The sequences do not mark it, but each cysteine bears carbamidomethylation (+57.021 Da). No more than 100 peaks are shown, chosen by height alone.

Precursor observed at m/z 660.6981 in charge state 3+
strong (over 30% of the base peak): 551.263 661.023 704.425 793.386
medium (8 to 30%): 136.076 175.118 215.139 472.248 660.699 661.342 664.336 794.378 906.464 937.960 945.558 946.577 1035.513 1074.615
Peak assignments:
551.26  b5
660.70  precursor^3
664.34  b6
704.43  y6
793.39  b7
906.46  b8
945.56  y8
1035.51  b9
1074.62  y9
Candidate: HGVQELEIELQSQLSK[+14.0157]K
Est. probability: 35%

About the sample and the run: Sample details: organism: biofilm bacterial community (Sphingomonas, Caulobacter, Acidovorax); material: biofilm scraped from pool wall; setting: storage pool for radioactive materials in a nuclear facility. The protein sample was treated with trypsin for digestion. Spectra were acquired on Q Exactive HF.